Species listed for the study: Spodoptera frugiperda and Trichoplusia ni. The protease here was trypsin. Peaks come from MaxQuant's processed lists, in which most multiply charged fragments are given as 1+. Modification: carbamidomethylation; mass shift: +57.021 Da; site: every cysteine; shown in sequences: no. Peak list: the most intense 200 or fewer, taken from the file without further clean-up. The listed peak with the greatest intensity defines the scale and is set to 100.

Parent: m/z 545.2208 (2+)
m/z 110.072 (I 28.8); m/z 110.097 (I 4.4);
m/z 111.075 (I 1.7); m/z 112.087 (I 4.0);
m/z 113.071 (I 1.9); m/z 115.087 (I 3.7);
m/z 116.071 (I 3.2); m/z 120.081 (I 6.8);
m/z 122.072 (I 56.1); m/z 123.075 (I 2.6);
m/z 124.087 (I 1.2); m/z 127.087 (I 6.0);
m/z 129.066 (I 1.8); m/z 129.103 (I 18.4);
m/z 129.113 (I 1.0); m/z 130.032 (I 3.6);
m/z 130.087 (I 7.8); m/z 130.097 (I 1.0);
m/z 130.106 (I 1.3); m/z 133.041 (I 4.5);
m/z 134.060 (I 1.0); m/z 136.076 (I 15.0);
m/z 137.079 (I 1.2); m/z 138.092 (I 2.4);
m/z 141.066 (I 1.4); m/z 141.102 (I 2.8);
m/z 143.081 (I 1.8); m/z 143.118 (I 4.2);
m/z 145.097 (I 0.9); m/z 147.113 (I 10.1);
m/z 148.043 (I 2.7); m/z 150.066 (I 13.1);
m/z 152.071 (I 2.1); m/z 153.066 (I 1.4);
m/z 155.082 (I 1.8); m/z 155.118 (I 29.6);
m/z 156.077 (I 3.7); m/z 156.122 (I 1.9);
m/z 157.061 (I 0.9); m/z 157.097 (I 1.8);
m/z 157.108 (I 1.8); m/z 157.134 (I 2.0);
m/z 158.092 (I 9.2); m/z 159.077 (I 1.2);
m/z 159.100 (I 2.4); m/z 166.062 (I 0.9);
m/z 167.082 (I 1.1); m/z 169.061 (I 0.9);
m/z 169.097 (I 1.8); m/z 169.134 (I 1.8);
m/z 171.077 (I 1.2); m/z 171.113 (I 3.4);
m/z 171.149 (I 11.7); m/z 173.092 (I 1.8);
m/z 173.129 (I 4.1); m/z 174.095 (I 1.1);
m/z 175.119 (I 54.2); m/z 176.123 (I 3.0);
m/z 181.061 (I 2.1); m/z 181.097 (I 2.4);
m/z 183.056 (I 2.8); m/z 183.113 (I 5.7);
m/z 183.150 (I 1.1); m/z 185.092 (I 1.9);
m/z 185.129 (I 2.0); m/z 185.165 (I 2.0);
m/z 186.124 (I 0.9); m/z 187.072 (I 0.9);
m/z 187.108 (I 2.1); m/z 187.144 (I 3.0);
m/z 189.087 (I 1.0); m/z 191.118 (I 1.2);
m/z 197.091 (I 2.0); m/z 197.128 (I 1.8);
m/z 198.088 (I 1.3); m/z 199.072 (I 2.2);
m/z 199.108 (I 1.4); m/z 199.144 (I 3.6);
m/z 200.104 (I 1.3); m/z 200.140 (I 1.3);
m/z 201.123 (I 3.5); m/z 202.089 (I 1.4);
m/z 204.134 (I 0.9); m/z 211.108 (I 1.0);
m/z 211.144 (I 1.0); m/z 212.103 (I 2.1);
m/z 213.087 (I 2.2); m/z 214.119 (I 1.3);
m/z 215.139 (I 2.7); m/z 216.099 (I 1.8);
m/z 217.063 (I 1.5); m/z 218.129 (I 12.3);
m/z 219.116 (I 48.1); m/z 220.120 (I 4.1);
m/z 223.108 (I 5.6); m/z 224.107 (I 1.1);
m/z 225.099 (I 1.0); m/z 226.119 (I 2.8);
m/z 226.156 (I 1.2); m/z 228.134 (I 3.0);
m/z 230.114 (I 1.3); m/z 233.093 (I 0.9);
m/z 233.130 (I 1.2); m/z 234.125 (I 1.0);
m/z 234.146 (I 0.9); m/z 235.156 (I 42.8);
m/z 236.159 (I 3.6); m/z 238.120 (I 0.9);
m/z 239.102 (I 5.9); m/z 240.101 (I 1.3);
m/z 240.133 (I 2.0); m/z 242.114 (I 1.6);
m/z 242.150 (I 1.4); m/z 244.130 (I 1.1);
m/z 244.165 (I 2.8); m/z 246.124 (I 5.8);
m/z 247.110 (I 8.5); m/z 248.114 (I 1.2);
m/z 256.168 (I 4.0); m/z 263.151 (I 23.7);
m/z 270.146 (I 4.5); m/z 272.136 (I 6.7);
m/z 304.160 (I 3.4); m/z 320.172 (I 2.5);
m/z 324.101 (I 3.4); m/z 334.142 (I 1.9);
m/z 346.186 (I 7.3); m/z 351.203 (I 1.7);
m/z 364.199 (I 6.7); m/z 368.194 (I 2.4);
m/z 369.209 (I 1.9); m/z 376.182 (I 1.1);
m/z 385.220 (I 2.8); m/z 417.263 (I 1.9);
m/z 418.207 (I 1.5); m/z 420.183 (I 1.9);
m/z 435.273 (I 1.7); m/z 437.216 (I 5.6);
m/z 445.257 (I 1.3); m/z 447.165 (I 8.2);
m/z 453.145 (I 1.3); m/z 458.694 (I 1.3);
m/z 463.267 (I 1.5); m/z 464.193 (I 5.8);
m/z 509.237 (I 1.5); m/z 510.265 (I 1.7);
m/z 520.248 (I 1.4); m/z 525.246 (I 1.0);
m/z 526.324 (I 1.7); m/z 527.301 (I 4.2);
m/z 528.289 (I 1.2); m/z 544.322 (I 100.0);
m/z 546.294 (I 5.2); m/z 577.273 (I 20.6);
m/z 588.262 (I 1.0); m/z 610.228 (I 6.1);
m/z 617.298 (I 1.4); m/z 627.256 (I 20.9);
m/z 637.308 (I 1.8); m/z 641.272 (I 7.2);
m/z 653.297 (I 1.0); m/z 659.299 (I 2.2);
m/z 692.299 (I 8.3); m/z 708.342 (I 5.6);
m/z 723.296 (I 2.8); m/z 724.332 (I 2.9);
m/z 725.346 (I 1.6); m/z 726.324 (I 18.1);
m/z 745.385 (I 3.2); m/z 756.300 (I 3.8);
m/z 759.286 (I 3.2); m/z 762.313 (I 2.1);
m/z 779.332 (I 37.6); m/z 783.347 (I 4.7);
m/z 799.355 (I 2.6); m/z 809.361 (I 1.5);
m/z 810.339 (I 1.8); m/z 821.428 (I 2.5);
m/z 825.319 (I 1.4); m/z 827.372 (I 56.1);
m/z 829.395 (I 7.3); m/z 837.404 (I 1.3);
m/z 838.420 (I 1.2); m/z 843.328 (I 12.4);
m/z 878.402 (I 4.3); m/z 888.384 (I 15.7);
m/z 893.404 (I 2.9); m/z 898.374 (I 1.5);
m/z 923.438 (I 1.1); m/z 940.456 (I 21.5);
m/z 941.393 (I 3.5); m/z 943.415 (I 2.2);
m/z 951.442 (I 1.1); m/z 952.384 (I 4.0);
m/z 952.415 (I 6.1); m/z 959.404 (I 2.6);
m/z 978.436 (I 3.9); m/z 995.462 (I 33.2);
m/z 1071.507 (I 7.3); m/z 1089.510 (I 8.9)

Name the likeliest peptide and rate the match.
M[Oxidation]VSDGM[Oxidation]FDR [99%]

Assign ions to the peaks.
112.087 [immonium R-NH3], 120.081 [immonium F], 129.113 [immonium R], 157.108 [y1-H2O], 158.092 [y1-NH3], 175.119 [y1], 176.123 [y1 M+1], 183.113 [b2-CH4SO], 219.116 [a2], 220.120 [a2 M+1], 247.110 [b2], 248.114 [b2 M+1], 270.146 [b3-CH4SO], 272.136 [y2-H2O], 334.142 [b3], 420.183 [y3-NH3], 437.216 [y3], 520.248 [y4-CH4SO], 577.273 [y5-CH4SO], 641.272 [y5], 692.299 [y6-CH4SO], 756.300 [y6], 779.332 [y7-CH4SO], 825.319 [y7-H2O], 843.328 [y7], 878.402 [y8-CH4SO]